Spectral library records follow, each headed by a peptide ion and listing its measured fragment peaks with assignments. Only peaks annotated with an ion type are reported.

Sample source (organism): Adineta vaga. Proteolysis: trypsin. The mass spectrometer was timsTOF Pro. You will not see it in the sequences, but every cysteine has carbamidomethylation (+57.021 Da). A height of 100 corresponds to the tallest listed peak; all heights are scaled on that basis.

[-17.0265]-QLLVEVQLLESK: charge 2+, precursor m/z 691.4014
338.211,30 "b3"
345.180,15 "y3-18"
357.177,8 "int. EVQ"
363.185,18 "y3"
409.284,8 "a4"
437.279,15 "b4"
470.265,13 "int. EVQL"
476.272,22 "y4"
566.319,31 "b5"
589.360,4 "y5"
665.387,11 "b6"
700.390,26 "y6-17"
717.415,25 "y6"
816.488,41 "y7"
817.488,43 "y7 isotope"
945.528,100 "y8"
1044.594,16 "y9"
Confidence: 99%

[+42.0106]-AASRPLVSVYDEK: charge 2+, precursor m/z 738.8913
258.146,48 "y2-18"
276.156,50 "y2"
279.097,9 "int. YD"
378.166,11 "int. VYD"
391.184,47 "y3"
400.231,8 "a4"
428.226,40 "b4"
465.197,19 "int. SVYD"
525.280,7 "b5"
536.241,9 "y4-18"
554.246,78 "y4"
610.370,10 "a6"
638.364,20 "b6"
653.316,22 "y5"
796.466,25 "a8"
806.454,36 "b8-18"
824.465,79 "b8"
839.418,15 "y7"
895.535,63 "a9"
923.531,100 "b9"
1049.547,35 "y9"
1058.599,13 "a10"
1059.609,14 "a10 isotope"
1086.594,51 "b10"
1201.626,81 "b11"
1330.666,27 "b12"
Confidence: 99%

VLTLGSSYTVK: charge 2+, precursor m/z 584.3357
296.198,7 "b3-18"
314.209,8 "b3"
347.230,10 "y3"
510.294,9 "y4"
525.800,8 "y10-18^2+"
575.327,7 "parent-18^2+"
597.322,9 "y5"
684.359,17 "y6"
723.368,8 "y7-18"
741.379,100 "y7"
854.461,43 "y8"
937.499,7 "y9-18"
955.511,67 "y9"
1068.598,8 "y10"
Confidence: 90%
Could also be: VITLGSSYTVK (10%)

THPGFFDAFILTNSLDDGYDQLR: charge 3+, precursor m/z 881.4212
510.726,24 "b9^2+"
531.293,22 "y4"
567.276,31 "b10^2+"
623.824,24 "b11^2+"
624.321,25 "b11^2+ isotope"
639.788,12 "y11-17^2+"
694.353,16 "y5"
698.826,19 "y12^2+"
751.376,53 "y6"
765.876,19 "b14-18^2+"
766.381,26 "b14-18^2+ isotope"
774.877,26 "b14^2+"
775.376,36 "b14^2+ isotope"
866.402,53 "y7"
873.388,41 "b8"
875.756,40 "parent-17^3+"
981.427,100 "y8"
1020.453,84 "b9"
1094.511,27 "y9"
1095.517,30 "y9 isotope"
1133.547,41 "b10"
1181.545,26 "y10"
1295.594,17 "y11"
Confidence: 99%

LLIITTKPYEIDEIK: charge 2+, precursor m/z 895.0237
227.175,31 "b2"
340.261,52 "b3"
441.310,15 "int. LIIT"
453.346,22 "b4"
504.269,15 "y4"
536.384,13 "b5-18"
554.393,20 "b5"
617.351,16 "y5"
637.429,28 "b6-18"
643.386,13 "b11^2+"
668.855,24 "y11^2+"
700.908,11 "b12^2+"
725.397,38 "y12^2+"
746.397,10 "y6"
747.318,13 "int. PYEIDE"
781.939,53 "y13^2+"
783.534,19 "b7"
838.479,16 "y14^2+"
838.984,26 "y14^2+ isotope"
886.017,18 "parent-18^2+"
1006.509,100 "y8"
1134.606,26 "y9"
1235.648,23 "y10"
1336.698,33 "y11"
1449.781,10 "y12"
1450.785,12 "y12 isotope"
Confidence: 99%